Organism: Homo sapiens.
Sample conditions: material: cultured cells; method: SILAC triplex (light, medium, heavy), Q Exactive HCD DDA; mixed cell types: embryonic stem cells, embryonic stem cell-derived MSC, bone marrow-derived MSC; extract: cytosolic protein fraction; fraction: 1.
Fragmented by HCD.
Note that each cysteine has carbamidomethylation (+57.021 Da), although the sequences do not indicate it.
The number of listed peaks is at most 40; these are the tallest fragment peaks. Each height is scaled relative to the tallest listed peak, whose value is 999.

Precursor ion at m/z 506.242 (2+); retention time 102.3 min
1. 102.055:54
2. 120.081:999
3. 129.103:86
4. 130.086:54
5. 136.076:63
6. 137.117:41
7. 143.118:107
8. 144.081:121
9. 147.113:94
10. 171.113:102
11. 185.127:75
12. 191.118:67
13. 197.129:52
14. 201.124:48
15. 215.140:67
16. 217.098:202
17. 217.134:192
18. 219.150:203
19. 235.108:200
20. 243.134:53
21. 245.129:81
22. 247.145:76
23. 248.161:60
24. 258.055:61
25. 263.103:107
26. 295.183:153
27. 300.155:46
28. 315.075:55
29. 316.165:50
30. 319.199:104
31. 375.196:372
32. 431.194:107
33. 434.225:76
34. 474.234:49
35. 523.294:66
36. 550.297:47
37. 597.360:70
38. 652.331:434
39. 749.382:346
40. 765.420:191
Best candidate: FDPFADATK
Conf.: 0.99
PTMs: none
Molecular formula: C47H66N10O15
Theoretical neutral mass: 1010.4709 Da
Backbone bonds with an ion: 6 of 8
Source protein: Eukaryotic translation initiation factor 1b (EIF1B, O60739)
Location: 10-18
Measured neutral mass: 1010.469 Da
Fragment annotation:
- immonium F, 120.081
- y_1-18, 129.103
- y_1-17, 130.086
- y_1, 147.113
- int. PF-28, 217.134
- a_2, 235.108
- int. PF, 245.129
- y_2, 248.161
- b_2, 263.103
- int. PFA, 316.165
- y_3, 319.199
- y_7^2, 375.196
- int. DPFA, 431.194
- y_4, 434.225
- y_6, 652.331
- y_7, 749.382